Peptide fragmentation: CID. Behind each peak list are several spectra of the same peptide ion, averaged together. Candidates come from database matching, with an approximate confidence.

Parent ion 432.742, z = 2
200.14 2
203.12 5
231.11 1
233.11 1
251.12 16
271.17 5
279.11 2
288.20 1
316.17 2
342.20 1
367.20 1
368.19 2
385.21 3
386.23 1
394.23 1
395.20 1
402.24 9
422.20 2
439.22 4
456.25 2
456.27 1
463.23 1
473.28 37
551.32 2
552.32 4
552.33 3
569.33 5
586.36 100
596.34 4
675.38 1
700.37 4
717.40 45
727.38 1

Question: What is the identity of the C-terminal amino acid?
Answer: The residue is arginine (R).

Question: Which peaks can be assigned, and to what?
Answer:
ion	m/z
y2 +LR	288.20
y3 +N	402.24
y4 +A	473.28
y5 +L	586.36
y6 +M	717.40
b2 +FM	279.11
b4 +LA	463.23
y3-NH3	385.21
y4-NH3	456.25
y5-NH3	569.33
y6-NH3	700.37
a2	251.12
MLA internal	316.17

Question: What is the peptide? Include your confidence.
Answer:
- FMLANLR	0.99

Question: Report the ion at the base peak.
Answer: Peak m/z 586.36 -> y5: the last 5 residues (LANLR), charge 1+.